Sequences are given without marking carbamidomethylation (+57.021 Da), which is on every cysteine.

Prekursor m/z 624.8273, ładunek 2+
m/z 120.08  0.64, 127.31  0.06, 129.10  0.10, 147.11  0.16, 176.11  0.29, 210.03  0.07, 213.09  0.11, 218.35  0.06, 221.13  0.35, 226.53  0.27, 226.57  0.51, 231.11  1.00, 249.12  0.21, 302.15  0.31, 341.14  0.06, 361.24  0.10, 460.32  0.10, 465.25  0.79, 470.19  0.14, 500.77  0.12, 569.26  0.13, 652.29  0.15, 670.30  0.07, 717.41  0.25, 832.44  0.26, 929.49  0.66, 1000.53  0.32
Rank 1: FTAPDQEVTIK (confident, 99%)
Theoretical neutral mass: 1247.6398 Da | Error: +0.2 ppm | Explained intensity: 79% | Backbone bonds with an ion: 6 of 10 | Protein: Ig-like domain-containing protein (SAMN02745226_01889, A0A1M7TDV6) | Residues: 636-646 | Protein's organism: Fervidobacterium gondwanense | Precursor neutral mass: 1247.640 Da | Stretches of unproven order: F1-T2, Q6-V8, T9-I10
Fragment ions: 147.11 y1 | 361.24 y3 | 717.41 y6 | 832.44 y7 | 929.49 y8 | 465.25 y8²⁺ | 1000.53 y9 | 500.77 y9²⁺ | 249.12 b2 | 129.10 y1-H2O | 231.11 b2-H2O | 302.15 b3-H2O | 221.13 a2 | 213.09 internal PD | 341.14 internal PDQ | 470.19 internal PDQE | 569.26 internal PDQEV | 670.30 internal PDQEVT | 120.08 imm F

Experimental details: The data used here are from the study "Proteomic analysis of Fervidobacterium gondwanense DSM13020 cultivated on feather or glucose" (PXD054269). The sample analysed here came from Fervidobacterium gondwanense DSM 13020. Conditions of this sample: strain: DSM 13020; genome: CP126501. The digesting enzyme was trypsin. Measurements were performed with Orbitrap Exploris 480 as the instrument.